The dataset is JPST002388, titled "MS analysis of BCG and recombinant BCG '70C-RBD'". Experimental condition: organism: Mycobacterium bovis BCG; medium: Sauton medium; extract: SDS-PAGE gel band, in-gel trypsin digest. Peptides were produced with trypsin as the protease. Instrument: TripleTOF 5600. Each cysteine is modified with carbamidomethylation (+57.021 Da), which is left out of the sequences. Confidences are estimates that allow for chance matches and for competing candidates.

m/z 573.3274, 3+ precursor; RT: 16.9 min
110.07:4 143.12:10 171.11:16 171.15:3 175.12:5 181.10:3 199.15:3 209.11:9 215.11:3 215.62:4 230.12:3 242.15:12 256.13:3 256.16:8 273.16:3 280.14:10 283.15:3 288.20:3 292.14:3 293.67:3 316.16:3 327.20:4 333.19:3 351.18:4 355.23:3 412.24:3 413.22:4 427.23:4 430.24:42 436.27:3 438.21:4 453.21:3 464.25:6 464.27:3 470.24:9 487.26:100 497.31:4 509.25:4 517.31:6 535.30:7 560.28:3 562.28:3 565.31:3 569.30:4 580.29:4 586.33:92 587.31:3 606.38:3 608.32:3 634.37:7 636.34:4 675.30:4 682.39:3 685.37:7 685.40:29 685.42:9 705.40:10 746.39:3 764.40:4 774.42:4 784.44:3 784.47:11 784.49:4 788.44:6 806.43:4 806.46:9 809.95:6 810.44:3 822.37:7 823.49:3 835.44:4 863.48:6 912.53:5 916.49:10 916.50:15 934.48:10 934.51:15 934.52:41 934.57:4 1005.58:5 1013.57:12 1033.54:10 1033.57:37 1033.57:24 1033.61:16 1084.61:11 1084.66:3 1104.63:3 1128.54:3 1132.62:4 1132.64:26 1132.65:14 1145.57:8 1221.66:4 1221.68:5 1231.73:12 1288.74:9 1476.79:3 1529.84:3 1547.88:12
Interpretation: VAALAAHATQVVVGPTGR (prob. 99%)
PTMs: none; Formula: C75H128N24O22; Precursor mass error: -1.8 ppm; Explained intensity: 68%; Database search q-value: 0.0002; Neutral mass: 1716.960 Da; Stretches of unproven order: T16-G17
Fragment ions: 487.26: y5; 586.33: y6; 430.24: y4; 685.40: y7; 1132.64: b12; 1033.57: b11; 171.11: b2; 916.50: b10-H2O; 934.51: b10; 1013.57: y10; 1231.73: b13; 1547.88: y16; 242.15: b3; 1084.61: y11; 784.47: y8; 280.14: int. AAH; 705.40: b8; 143.12: a2; 1288.74: b14; 806.46: b9; 209.11: int. AH; 470.24: y5-NH3; 256.16: int. AAL; 634.37: b7; 788.44: b9-H2O; 809.95: y17²⁺; 912.53: y9; 1005.58: a11; 175.12: y1; 569.30: y6-NH3; 774.42: y16²⁺; 497.31: b6; 438.21: int. HATQ; 636.34: b14-NH3²⁺; 1221.66: y12; 351.18: int. AAHA; 413.22: y4-NH3; 327.20: int. QVV; 215.62: y4²⁺; 333.19: y3; 412.24: y4-H2O; 606.38: a7; 181.10: int. AH-CO; 1476.79: y15; 293.67: y6²⁺; 230.12: int. TQ; 215.11: y2-NH3; 256.13: int. GPT; 810.44: y17²⁺ iso1; 1529.84: y16-H2O; 199.15: int. VV; 316.16: y3-NH3; 355.23: b4; 682.39: y14²⁺; 171.15: int. VV-CO